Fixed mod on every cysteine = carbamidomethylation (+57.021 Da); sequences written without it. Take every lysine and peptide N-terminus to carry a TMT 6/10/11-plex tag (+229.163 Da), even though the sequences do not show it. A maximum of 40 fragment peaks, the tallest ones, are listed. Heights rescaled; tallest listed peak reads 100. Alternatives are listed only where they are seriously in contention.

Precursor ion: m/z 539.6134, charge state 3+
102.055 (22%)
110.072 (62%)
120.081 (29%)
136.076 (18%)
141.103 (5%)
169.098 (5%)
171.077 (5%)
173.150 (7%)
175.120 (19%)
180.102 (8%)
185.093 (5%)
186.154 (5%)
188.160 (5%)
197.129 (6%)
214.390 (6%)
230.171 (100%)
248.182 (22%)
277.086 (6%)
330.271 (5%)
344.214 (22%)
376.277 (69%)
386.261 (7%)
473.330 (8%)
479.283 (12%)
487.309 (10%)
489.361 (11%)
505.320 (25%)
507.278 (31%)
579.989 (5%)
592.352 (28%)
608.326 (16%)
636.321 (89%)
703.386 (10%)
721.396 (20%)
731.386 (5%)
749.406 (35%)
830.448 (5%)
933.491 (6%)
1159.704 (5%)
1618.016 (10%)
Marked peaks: y1 +K at 376.28, y2 +E at 505.32, y3 +S at 592.35, y4 +E at 721.40, b1 +N at 344.21, b2 +Y at 507.28, b3 +E at 636.32, b4 +L at 749.41, y2-H2O at 487.31, y4-H2O at 703.39, a2 at 479.28, a3 at 608.33, internal M(ox)E at 277.09, Imm-E at 102.06, Imm-Y at 136.08, tag ion at 230.17
Interpretation: NYELM(ox)ESEK
Chance of being right: 0.99
Not ruled out: -
PTMs: oxidation on M5; Elemental formula: C64[13C]8H115N13[15N]2O24S; Monoisotopic mass: 1615.8169 Da; Error: +0.9 ppm; Matched intensity: 67%; Cleavages seen: 8 of 8; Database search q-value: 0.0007; Source protein: Erlin-2 (ERLIN2, O94905); Protein positions: 182-190; Protein's organism: Homo sapiens; Neutral mass: 1615.818 Da

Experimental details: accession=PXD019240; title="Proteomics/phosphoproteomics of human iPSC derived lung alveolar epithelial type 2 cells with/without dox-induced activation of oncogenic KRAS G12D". Sample from Homo sapiens. Sample conditions: strain: iPSC line with NKX2-1 GFP and SFTPC tdTomato reporters; material: iPSC-derived alveolar epithelial type 2 cells; genotype: doxycycline-inducible KRAS G12D in AAVS1; extract: whole proteome; tmt mix: doxycycline vs vehicle. Cleaved with trypsin. These spectra were measured on Q Exactive HF-X. Charge deconvolution was applied to those fragments whose charge was readable.